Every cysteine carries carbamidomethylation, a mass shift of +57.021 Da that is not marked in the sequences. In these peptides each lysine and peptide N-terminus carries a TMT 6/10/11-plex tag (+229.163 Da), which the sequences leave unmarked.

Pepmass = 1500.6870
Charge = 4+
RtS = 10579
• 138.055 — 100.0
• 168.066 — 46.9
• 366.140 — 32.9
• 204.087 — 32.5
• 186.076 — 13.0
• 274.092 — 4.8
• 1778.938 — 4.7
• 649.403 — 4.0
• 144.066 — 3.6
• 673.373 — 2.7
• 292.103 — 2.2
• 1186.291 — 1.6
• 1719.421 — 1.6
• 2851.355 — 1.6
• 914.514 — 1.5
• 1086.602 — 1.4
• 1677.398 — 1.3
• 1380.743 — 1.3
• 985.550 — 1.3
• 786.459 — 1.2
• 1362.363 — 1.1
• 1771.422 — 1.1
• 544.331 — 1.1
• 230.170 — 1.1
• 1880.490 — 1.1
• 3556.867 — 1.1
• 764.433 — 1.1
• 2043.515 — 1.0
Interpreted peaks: y5 649.403, y6 +D 764.433, b3 +SVQ 544.331, b4 +E 673.373, b5 +I 786.459, b6 +Q 914.514, b7 +A 985.550, b8 +T 1086.602, b10 +FF 1380.743, HexNAc fragment oxonium 138.055, HexNAc fragment oxonium 144.066, HexNAc-2H2O oxonium 168.066, HexNAc-H2O oxonium 186.076, HexNAc oxonium 204.087, NeuAc-H2O oxonium 274.092, NeuAc oxonium 292.103, HexHexNAc oxonium 366.140, Y1 3+ 1186.291, Y0 2+ 1677.398, Y1 2+ 1778.938, Y2 2+ 1880.490, Y1 3556.867, cleaved tag 230.170
Likeliest peptide: SVQEIQATFFYFTPN(HexNAc6Hex7NeuAc1)KTEDTIFLR picked at isotope +2
Reliability: 0.90
PTMs: an N-glycan of composition HexNAc6Hex7NeuAc1 on N15
Calculated mass: 5996.7163 Da
Bond coverage: 9 of 23
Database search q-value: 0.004
Measured neutral mass: 5998.719 Da (M+2 peak)
Stretches of unproven order: S1-Q3, Y11-E18, T20-R24

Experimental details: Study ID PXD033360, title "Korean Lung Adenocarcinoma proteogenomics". Species: Homo sapiens. For digestion, trypsin was used. These are HCD spectra acquired on Q Exactive.